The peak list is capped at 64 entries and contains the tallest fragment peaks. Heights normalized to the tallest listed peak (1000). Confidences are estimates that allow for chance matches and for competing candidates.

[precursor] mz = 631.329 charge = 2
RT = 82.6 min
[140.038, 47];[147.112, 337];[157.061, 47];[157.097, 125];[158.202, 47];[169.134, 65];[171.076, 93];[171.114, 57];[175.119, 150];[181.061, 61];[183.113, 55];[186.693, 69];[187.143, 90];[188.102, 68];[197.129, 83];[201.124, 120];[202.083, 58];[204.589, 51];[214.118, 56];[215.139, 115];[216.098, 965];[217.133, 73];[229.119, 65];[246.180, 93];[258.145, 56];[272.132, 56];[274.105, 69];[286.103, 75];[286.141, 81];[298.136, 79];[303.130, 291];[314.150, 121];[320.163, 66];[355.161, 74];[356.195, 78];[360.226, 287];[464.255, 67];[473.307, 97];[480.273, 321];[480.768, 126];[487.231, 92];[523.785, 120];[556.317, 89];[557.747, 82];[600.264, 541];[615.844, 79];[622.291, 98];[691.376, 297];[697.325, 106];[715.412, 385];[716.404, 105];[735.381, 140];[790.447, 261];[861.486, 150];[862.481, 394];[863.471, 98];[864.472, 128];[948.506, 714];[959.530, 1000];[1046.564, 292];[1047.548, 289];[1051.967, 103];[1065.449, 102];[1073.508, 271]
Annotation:
147.11,y1 +K
246.18,y2 +V
360.23,y3 +N
473.31,y4 +L
715.41,y6 +NQ
862.48,y7 +F
959.53,y8 +P
480.27,y8++
1046.56,y9 +S
523.79,y9++
216.10,b2 +TN
303.13,b3 +S
286.10,b3-NH3
188.10,a2
202.08,internal NS
214.12,internal NV
356.20,internal NQL
487.23,internal PFNQ
Peptide call: TNSPFNQLNVK
Estimated confidence: 99%
Mods: none | Formula: C55H88N16O18 | Calculated monoisotopic mass: 1260.6463 Da | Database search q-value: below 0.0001 | Neutral mass: 1260.643 Da

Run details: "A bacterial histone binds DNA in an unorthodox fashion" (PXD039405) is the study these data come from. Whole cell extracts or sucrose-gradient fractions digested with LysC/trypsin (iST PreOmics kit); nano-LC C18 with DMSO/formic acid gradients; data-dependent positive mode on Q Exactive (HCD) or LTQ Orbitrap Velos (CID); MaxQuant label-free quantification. Conditions of this sample: organism: Bdellovibrio bacteriovorus; material: cells; extract: whole cell extract; method: Q Exactive, HCD, 120 min gradient. Cleavage enzyme: trypsin. Fragmented by HCD.